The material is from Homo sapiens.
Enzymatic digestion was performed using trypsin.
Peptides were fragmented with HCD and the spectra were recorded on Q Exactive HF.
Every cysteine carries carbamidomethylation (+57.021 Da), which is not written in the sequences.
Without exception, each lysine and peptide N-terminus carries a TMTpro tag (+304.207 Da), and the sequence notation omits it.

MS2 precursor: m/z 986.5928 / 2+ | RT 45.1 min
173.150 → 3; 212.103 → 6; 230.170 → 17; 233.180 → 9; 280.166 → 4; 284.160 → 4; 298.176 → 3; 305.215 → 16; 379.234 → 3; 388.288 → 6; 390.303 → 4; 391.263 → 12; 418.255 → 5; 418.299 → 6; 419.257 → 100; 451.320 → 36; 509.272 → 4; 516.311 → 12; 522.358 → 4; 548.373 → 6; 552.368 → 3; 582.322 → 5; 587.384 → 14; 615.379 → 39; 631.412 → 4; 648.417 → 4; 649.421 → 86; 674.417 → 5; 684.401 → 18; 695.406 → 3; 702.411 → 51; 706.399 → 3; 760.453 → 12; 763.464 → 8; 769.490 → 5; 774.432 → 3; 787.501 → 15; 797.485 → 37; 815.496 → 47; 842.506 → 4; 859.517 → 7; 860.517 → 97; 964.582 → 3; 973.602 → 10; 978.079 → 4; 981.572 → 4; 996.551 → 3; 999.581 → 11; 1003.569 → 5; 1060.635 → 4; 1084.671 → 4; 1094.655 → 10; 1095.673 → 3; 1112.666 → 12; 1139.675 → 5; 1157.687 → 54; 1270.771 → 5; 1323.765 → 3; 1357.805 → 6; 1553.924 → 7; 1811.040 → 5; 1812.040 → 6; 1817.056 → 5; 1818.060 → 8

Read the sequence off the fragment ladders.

From precursor m/z 986.5928 and charge 2+, the neutral mass comes to 1971.171 Da.

y series, reading in from the C-terminus, initial value water plus a proton (19.018):
y1 451.320: +432.302 = K(+304.21)
y2 552.368: +101.048 = T
y3 649.421: +97.053 = P
y4 763.464: +114.043 = N
y5 860.517: +97.053 = P
y6 973.602: +113.085 = L/I
y7 1060.635: +87.033 = S
y8 1157.687: +97.052 = P
y9 1270.771: +113.084 = L/I
y10 1357.805: +87.034 = S
y12 1553.924: +196.119 = a mass that would fit P + V
Mass difference, last y ion to MH+: 418.25 = N with the terminal +304.21

Reading from the N-terminal end, the b series starts at a proton (1.007):
b1 419.257: +418.250 = N with the terminal +304.21
b2 516.311: +97.054 = P
b3 615.379: +99.068 = V
b4 702.411: +87.032 = S
b5 815.496: +113.085 = L/I
b7 999.581: +184.085 = a mass that would fit P + S
b8 1112.666: +113.085 = L/I
b10 1323.765: +211.099 = a mass that would fit N + P
The whole peptide (MH+ - H2O) lies 630.40 above the last b ion, matching a gap of unknown composition

NPVSLPSLPNPTK is the matched peptide, and its calculated mass is 1971.165 Da. Telling L from I takes more than these masses.

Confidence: confident
Explained peaks: {"419.257": "b(1)", "860.517": "y(5)", "649.421": "y(3)", "1157.687": "y(8)", "702.411": "b(4)", "815.496": "b(5)", "615.379": "b(3)", "797.485": "b(5)-18", "451.320": "y(1)", "684.401": "b(4)-18", "305.215": "intact tag", "787.501": "a(5)", "587.384": "a(3)", "516.311": "b(2)", "391.263": "a(1)", "1112.666": "b(8)", "999.581": "b(7)", "1094.655": "b(8)-18", "973.602": "y(6)", "763.464": "y(4)", "1553.924": "y(12)", "1357.805": "y(10)", "212.103": "int PN", "1270.771": "y(9)", "674.417": "a(4)", "1139.675": "y(8)-18", "842.506": "y(5)-18", "981.572": "b(7)-18", "1084.671": "a(8)", "1060.635": "y(7)", "280.166": "int SLP-18", "978.079": "parent-17^2", "631.412": "y(3)-18", "509.272": "int PSLPN", "284.160": "int PVS", "552.368": "y(2)", "1323.765": "b(10)", "298.176": "int SLP"}